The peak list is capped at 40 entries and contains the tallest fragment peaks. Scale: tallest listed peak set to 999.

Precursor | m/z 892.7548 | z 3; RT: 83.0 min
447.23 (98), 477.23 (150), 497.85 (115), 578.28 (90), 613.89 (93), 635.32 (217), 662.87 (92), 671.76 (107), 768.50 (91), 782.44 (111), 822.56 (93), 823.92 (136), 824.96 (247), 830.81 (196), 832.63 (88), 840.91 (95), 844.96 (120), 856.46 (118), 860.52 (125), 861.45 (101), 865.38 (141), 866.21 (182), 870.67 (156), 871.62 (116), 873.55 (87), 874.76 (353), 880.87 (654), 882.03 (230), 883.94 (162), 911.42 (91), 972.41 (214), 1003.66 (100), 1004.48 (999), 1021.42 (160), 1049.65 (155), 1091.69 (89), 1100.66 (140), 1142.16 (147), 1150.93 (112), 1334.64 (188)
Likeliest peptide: DAPSLEEVEGHVADGSATEM[Oxidation]GTTK[TMT6plex] [0.90]
Elemental formula: C107[13C]4H179N28[15N]O45S | Error: -0.4 ppm | Intensity explained: 30% | Cleavages seen: 8 of 23 | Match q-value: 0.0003 | Source protein: Condensin complex subunit 2 (NCAPH, Q15003) | Stretches of unproven order: D1-A2, P3-A13, D14-T18
Peaks accounted for: y2 = 477.23 | y3 = 578.28 | y4 = 635.32 | y5 = 782.44 | y6 = 911.42 | y11++ = 671.76 | y22+++ = 830.81 | b13 = 1334.64 | b20++ = 1021.42 | b22++ = 1100.66 | b23++ = 1150.93 | y15-H2O++ = 844.96 | b17-H2O++ = 823.92 | b22-H2O++ = 1091.69 | b23-H2O++ = 1142.16

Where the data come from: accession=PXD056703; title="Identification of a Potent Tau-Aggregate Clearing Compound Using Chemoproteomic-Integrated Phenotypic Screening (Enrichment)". Source organism: Homo sapiens. Experimental condition: strain: SH-SY5Y; material: cell lysate; extract: streptavidin enrichment of probe-labelled proteins. Enzymatic digestion was performed using trypsin. These are CID spectra acquired on Orbitrap Fusion Lumos. The fragment scans are low resolution (about ±0.5 m/z).